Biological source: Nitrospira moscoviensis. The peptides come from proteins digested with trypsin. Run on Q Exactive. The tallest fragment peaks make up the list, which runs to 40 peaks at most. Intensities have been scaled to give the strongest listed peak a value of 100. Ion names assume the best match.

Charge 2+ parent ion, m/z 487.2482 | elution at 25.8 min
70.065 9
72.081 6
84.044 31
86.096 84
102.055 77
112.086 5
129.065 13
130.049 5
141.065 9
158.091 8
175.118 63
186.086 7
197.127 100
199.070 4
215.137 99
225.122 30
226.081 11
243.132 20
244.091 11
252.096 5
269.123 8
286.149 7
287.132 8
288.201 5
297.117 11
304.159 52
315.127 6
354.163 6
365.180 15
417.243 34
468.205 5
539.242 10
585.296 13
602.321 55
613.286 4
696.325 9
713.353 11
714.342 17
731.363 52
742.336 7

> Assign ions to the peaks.
ion	m/z
E-H2O immonium	84.044
L/I immonium	86.096
a1	102.055
R-NH3 immonium	112.086
y1-NH3	158.091
y1	175.118
NA internal	186.086
a2	215.137
b2-H2O	225.122
EN-H2O internal	226.081
b2	243.132
EN internal	244.091
y2-H2O	286.149
y2-NH3	287.132
ENA-H2O internal	297.117
y2	304.159
ENA internal	315.127
b3-H2O	354.163
y3	417.243
b4-H2O	468.205
b5-H2O	539.242
y5-NH3	585.296
y5	602.321
y6-H2O	713.353
y6-NH3	714.342
y6	731.363

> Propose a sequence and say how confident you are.
ELENAIER 0.99

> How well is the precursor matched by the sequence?
That is an error of -5.9 ppm, since the calculated m/z is 487.2511.

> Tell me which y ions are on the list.
y1, y2, y3, y5 and y6.